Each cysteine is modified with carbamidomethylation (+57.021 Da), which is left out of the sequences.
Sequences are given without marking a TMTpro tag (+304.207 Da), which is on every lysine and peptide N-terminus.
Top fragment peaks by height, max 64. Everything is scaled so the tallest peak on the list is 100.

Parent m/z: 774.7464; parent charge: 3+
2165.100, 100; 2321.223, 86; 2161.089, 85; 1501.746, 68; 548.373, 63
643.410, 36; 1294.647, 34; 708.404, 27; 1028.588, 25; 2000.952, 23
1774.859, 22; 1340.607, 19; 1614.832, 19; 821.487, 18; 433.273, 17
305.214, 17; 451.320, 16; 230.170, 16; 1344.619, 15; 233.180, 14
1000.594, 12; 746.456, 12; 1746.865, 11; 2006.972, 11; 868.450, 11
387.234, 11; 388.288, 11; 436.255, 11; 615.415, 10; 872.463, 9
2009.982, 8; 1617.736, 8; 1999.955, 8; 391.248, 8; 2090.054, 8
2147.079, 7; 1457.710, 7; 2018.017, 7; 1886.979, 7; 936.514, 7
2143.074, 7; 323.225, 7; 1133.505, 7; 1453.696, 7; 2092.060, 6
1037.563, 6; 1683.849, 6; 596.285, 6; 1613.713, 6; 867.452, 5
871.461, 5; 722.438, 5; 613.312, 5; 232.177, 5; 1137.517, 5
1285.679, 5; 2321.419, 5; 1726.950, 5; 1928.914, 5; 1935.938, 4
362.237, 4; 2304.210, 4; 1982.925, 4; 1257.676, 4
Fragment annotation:
305.21  whole tag
436.26  b1
451.32  y1
548.37  y2
596.29  b2
708.40  y3
821.49  y4
936.51  y5
1000.59  a3
1028.59  b3
1037.56  y6
1257.68  a5
1285.68  b5
1294.65  y8
1501.75  b7
1614.83  b8
1726.95  y9
1746.87  a9
1774.86  b9
1886.98  y10
Putative peptide: MCKPCTDICPK (99%)
Calculated mass: 2321.2186 Da
Precursor error: -0.5 ppm
Intensity explained: 37%
Bonds covered: 9 of 10
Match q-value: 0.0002
Neutral mass: 2321.217 Da
Order taken from the database: P4-C5

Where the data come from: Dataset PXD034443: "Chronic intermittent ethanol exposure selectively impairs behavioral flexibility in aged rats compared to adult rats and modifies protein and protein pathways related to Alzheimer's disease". The sample originates from Rattus norvegicus. Sample conditions: material: hippocampus; time: aged (70 weeks old at start); tmt mix: ethanol gavage and water gavage rats; fraction: 14. Protein digestion was performed with trypsin. MS/MS acquired on Q Exactive HF.